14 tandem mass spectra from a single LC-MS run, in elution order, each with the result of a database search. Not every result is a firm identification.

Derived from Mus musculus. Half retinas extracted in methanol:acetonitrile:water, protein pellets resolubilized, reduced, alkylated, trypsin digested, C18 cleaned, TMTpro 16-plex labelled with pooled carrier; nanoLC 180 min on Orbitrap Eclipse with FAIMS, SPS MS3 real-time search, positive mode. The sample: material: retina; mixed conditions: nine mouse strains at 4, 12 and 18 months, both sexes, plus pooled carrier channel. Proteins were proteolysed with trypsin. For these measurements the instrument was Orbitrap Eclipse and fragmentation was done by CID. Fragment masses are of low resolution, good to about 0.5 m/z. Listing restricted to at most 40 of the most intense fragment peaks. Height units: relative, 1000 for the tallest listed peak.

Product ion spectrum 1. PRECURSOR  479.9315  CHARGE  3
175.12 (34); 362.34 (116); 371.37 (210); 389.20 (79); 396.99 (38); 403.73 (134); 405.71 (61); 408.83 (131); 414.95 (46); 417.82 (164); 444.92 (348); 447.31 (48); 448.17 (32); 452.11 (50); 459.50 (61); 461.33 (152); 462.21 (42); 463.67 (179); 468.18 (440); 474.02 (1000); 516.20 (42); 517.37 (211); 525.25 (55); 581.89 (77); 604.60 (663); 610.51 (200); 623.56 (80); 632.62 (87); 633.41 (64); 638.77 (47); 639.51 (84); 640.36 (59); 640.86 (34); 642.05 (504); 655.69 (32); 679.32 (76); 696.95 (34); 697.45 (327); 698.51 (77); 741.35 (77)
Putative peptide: (tmtpro)-TGFSHSQITR
P(correct): 99%
Precursor mass error: +2.1 ppm; Bond coverage: 7 of 9; Protein's organism: Mus musculus; Residues whose order the peaks leave open: T1-F3
Peak annotations: y1 = 175.12, y3 = 389.20, y4 = 517.37, y5 = 604.60, y6 = 741.35, y7++ = 414.95, b3 = 610.51, b4 = 697.45, b5++ = 417.82, b6++ = 461.33, b7++ = 525.25, b8++ = 581.89, b9++ = 632.62, y6-H2O++ = 362.34, b5-H2O++ = 408.83, b9-H2O++ = 623.56, y6++ or y3-H2O = 371.37, prec-H2O+++ = 474.02, b4 isotope = 698.51

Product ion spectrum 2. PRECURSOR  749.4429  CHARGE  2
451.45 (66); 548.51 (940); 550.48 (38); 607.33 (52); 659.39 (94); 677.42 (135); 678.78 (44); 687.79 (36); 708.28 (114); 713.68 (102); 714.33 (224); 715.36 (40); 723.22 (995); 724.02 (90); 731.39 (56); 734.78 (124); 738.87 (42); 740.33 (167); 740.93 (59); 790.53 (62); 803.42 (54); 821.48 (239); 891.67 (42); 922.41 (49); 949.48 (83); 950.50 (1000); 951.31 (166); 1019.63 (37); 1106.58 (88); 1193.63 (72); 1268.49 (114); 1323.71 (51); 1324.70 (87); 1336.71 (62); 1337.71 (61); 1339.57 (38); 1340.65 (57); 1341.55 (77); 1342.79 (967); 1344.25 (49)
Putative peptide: (tmtpro)-SSQTLEPK(tmtpro)
P(correct): 99%
Precursor mass error: +1.1 ppm; Bond coverage: 6 of 7; Protein's organism: Mus musculus; Residues whose order the peaks leave open: S2-Q3
Peak annotations: y1 = 451.45, y2 = 548.51, y3 = 677.42, y4 = 790.53, y5 = 891.67, y7 = 1106.58, b3 = 607.33, b4 = 708.28, b5 = 821.48, b6 = 950.50, y3-H2O = 659.39, b5-H2O = 803.42, prec-H2O++ = 740.33, b6 isotope = 951.31

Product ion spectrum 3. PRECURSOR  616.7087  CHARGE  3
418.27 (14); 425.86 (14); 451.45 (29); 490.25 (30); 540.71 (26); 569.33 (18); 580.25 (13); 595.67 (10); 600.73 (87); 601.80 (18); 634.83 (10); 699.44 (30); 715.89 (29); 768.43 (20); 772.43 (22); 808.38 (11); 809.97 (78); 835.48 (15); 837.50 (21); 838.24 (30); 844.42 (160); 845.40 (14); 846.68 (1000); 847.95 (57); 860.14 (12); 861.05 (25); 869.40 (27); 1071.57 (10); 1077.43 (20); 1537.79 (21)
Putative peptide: (tmtpro)-LK(tmtpro)ETGMEK(tmtpro)
P(correct): 90%
Precursor mass error: +1.9 ppm; Bond coverage: 4 of 7; Protein's organism: Mus musculus; Residues whose order the peaks leave open: K2-E3, G5-E7
Peak annotations: y1 = 451.45, y4 = 768.43, y5 = 869.40, y7++ = 715.89, b1 = 418.27, b3++ = 490.25, b4++ = 540.71, b7++ = 699.44

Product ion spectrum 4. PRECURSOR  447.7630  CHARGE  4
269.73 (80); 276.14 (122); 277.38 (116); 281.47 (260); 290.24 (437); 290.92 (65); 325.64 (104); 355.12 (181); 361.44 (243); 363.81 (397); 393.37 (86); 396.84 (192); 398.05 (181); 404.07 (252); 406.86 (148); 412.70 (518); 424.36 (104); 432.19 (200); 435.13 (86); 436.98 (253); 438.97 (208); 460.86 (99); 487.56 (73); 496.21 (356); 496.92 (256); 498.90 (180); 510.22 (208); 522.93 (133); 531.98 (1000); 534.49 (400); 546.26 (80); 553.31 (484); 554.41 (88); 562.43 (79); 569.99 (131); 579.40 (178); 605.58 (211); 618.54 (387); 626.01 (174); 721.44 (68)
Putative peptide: (tmtpro)-FTPAAQAAFQK(tmtpro)
P(correct): 99%
Precursor mass error: +0.1 ppm; Bond coverage: 8 of 10; Residues whose order the peaks leave open: F1-T2, Q10-K11
Peak annotations: y2 = 579.40, y2++ = 290.24, y3++ = 363.81, y5++ = 435.13, y6++ = 498.90, y7++ = 534.49, y8++ = 569.99, y9++ = 618.54, b2 = 553.31, b4 = 721.44, b5++ = 396.84, b6++ = 460.86, b7++ = 496.21, b8++ = 531.98, b9++ = 605.58, y2-NH3 = 562.43, b7-H2O++ = 487.56, b8-H2O++ = 522.93, a1 = 424.36, b2 isotope = 554.41

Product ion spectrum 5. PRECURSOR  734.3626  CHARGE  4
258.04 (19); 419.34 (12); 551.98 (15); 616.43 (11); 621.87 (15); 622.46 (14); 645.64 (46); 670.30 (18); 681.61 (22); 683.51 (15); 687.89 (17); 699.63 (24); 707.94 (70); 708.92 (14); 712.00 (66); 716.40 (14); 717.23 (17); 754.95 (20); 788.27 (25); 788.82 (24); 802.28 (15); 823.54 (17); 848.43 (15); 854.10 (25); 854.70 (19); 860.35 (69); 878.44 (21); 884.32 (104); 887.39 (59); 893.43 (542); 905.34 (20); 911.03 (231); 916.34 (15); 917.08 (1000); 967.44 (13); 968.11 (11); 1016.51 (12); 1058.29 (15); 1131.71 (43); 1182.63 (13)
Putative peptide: (tmtpro)-NPLGDDDAS(ph)ATASK(tmtpro)TETSQVAPA
P(correct): 60%
Other possibilities: (tmtpro)-NPLGDDDASATAS(ph)K(tmtpro)TETSQVAPA [15%]; (tmtpro)-NPLGDDDASAT(ph)ASK(tmtpro)TETSQVAPA [5%]
The peaks do not settle the modification site.
Peak annotations for the first candidate: y11++ = 712.00, y15++ = 917.08, b16++ = 1131.71, b20+++ = 893.43, b12-H3PO4++ = 707.94, b21-H3PO4+++ = 884.32

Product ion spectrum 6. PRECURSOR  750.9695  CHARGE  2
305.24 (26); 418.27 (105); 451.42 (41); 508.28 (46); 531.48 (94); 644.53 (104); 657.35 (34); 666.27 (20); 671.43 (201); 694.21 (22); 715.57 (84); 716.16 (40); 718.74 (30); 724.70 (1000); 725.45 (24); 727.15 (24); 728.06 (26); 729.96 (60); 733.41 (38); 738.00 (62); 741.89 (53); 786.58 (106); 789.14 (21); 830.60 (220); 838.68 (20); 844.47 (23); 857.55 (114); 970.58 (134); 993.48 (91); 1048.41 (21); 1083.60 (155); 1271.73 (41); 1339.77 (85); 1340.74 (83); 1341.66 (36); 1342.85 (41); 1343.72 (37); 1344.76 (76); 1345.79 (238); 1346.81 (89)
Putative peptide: (tmtpro)-LILADYGK(tmtpro)
P(correct): 99%
Precursor mass error: +2.4 ppm; Bond coverage: 7 of 7; Protein's organism: Mus musculus; Residues whose order the peaks leave open: none
Peak annotations: y1 = 451.42, y2 = 508.28, y3 = 671.43, y4 = 786.58, y5 = 857.55, y6 = 970.58, y7 = 1083.60, b1 = 418.27, b2 = 531.48, b3 = 644.53, b4 = 715.57, b5 = 830.60

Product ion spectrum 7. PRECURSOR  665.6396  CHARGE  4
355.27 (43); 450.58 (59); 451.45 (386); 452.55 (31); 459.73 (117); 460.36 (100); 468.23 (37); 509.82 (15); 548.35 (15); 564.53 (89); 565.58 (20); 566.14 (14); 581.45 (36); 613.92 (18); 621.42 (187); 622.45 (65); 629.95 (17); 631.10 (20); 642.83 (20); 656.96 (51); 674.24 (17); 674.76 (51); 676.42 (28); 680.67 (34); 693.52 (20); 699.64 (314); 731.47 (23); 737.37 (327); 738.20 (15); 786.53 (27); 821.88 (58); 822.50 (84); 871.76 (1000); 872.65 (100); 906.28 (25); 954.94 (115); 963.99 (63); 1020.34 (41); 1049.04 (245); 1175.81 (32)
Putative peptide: (tmtpro)-LISSEDVLHSWAVPSLGLK(tmtpro)
P(correct): 99%
Precursor mass error: +1.9 ppm; Bond coverage: 6 of 18; Residues whose order the peaks leave open: L1-W11, A12-V13, P14-S15
Peak annotations: y1 = 451.45, y2 = 564.53, y3 = 621.42, y6++ = 459.73, b11++ = 786.53, b13++ = 871.76, b15++ = 963.99, b16++ = 1020.34, b17++ = 1049.04, b15-H2O++ = 954.94, y1 isotope = 452.55, y2 isotope = 565.58, y3 isotope = 622.45

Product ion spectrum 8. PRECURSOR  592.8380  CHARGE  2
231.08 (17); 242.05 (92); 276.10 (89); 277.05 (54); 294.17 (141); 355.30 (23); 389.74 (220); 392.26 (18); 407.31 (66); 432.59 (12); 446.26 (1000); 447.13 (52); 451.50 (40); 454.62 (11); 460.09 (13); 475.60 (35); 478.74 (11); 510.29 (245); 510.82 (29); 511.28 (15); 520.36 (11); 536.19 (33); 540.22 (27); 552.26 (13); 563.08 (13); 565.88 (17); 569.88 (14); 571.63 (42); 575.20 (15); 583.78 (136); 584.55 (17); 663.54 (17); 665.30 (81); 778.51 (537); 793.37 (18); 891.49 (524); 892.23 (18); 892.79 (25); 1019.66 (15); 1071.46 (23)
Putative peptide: (tmtpro)-SC(cam)LLLQF
P(correct): 99%
Precursor mass error: +1.6 ppm; Bond coverage: 3 of 6; Residues whose order the peaks leave open: S1-L3, Q6-F7
Peak annotations: y2 = 294.17, y3 = 407.31, b3 = 665.30, b4 = 778.51, b5 = 891.49, y2-H2O = 276.10, prec-H2O++ = 583.78

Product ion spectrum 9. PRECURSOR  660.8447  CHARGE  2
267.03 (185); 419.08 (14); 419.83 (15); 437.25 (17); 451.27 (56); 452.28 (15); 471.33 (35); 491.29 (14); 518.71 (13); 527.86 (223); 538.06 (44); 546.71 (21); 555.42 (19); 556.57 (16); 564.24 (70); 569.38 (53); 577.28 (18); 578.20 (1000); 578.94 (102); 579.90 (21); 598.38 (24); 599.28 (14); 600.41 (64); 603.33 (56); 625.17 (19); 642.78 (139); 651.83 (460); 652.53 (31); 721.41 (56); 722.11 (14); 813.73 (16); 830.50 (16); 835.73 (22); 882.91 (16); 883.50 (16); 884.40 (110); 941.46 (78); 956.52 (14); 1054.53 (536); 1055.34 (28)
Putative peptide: (tmtpro)-WTEYGLTF
P(correct): 99%
Precursor mass error: +2.0 ppm; Bond coverage: 5 of 7; Protein's organism: Mus musculus; Residues whose order the peaks leave open: T2-E3, T7-F8
Peak annotations: y2 = 267.03, y5 = 600.41, b1 = 491.29, b3 = 721.41, b4 = 884.40, b5 = 941.46, b6 = 1054.53, a2 = 564.24, prec-H2O++ = 651.83, b6 isotope = 1055.34

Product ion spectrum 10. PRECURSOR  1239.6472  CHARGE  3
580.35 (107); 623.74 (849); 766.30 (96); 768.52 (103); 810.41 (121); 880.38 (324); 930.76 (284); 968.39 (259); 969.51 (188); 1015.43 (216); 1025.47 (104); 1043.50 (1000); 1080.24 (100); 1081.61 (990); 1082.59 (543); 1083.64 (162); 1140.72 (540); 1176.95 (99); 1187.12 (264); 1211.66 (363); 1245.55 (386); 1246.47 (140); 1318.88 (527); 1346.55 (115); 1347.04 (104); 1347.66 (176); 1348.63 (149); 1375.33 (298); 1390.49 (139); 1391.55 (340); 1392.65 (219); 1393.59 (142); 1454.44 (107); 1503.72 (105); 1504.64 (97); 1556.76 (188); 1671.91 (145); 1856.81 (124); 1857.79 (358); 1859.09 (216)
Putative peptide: (tmtpro)-SNYVSLLPDVYDWPESSLTPPQITEEK(tmtpro) with an M+1 precursor
P(correct): 30%
Other possibilities: (tmtpro)-SN(deam)YVSLLPDVYDWPESSLTPPQITEEK(tmtpro) [30%]; (tmtpro)-SNYVSLLPDVYDWPESSLTPPQ(deam)ITEEK(tmtpro) [15%]
Peak annotations for the first candidate: y2 = 580.35, y4 = 810.41, y8 = 1245.55, y8++ = 623.74, y9 = 1346.55, y14++ = 930.76, y18++ = 1211.66, b4 = 768.52, b6 = 968.39, b7 = 1081.61, b13 = 1856.81, b6 isotope = 969.51, b7 isotope = 1082.59, y8 isotope = 1246.47

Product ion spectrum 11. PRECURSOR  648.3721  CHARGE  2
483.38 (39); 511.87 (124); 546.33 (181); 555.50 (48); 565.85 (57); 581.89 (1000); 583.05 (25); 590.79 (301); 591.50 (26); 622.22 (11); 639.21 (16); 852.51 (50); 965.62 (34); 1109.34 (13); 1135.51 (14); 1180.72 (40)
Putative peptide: (tmtpro)-LFGMVLGSAP
P(correct): 90%
Precursor mass error: +1.3 ppm; Bond coverage: 3 of 9; Protein's organism: Mus musculus; Residues whose order the peaks leave open: L1-V5, G7-A9
Peak annotations: b5 = 852.51, b6 = 965.62, b9 = 1180.72

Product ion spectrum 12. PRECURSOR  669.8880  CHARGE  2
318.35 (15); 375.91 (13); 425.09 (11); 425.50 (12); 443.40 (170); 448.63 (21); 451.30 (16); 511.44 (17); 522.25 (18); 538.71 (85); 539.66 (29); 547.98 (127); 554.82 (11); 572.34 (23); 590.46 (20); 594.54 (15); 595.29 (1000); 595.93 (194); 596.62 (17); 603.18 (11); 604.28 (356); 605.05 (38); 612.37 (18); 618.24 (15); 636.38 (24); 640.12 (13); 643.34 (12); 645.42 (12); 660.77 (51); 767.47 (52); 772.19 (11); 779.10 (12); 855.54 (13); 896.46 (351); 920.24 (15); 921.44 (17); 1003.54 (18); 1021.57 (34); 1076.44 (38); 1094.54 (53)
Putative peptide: (tmtpro)-ALFMEPTLL
P(correct): 99%
Precursor mass error: +1.9 ppm; Bond coverage: 4 of 8; Protein's organism: Mus musculus; Residues whose order the peaks leave open: A1-F3, P6-T7
Peak annotations: y4 = 443.40, y5 = 572.34, b3 = 636.38, b4 = 767.47, b5 = 896.46, b7 = 1094.54, b7-H2O = 1076.44, prec-H2O++ = 660.77

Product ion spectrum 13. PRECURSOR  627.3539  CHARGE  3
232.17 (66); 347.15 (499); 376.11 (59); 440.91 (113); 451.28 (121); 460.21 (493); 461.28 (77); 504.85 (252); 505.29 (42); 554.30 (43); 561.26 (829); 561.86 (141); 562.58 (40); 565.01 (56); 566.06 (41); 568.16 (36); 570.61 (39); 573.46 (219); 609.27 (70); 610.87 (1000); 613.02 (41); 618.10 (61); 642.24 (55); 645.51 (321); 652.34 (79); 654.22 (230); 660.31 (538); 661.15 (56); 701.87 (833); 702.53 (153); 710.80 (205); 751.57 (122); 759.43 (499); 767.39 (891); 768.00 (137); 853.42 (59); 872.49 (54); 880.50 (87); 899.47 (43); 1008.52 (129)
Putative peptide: (tmtpro)-FAEVEQLVSLLN(deam)GR
P(correct): 95%
Precursor mass error: +1.2 ppm; Bond coverage: 11 of 13; Protein's organism: Mus musculus; Residues whose order the peaks leave open: F1-E3
Peak annotations: y2 = 232.17, y3 = 347.15, y4 = 460.21, y5 = 573.46, y6 = 660.31, y7 = 759.43, y8 = 872.49, b3 = 652.34, b4 = 751.57, b5 = 880.50, b5++ = 440.91, b6 = 1008.52, b6++ = 504.85, b7++ = 561.26, b8++ = 610.87, b9++ = 654.22, b10++ = 710.80, b11++ = 767.39, b13++ = 853.42, b2-H2O = 505.29, b9-H2O++ = 645.51, b10-H2O++ = 701.87, y4 isotope = 461.28, y6 isotope = 661.15

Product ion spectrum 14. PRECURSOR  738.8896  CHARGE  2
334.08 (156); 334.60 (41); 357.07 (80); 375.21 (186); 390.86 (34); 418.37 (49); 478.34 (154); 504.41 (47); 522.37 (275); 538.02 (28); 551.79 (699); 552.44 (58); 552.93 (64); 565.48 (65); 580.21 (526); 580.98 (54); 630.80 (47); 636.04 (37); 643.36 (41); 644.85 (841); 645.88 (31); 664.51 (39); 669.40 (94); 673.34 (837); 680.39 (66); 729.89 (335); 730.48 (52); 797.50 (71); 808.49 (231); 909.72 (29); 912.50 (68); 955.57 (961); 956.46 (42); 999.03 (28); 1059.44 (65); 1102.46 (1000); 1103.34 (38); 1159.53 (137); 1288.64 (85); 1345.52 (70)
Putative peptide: (tmtpro)-LFDQFFGEGL
P(correct): 99%
Precursor mass error: +1.7 ppm; Bond coverage: 9 of 9; Protein's organism: Mus musculus; Residues whose order the peaks leave open: none
Peak annotations: y4 = 375.21, y5 = 522.37, y6 = 669.40, y7 = 797.50, y8 = 912.50, y9 = 1059.44, b1 = 418.37, b2 = 565.48, b3 = 680.39, b4 = 808.49, b5 = 955.57, b6 = 1102.46, b7 = 1159.53, b8 = 1288.64, b9 = 1345.52, y4-H2O = 357.07, y5-H2O = 504.41, prec-H2O++ = 729.89, b5 isotope = 956.46, b6 isotope = 1103.34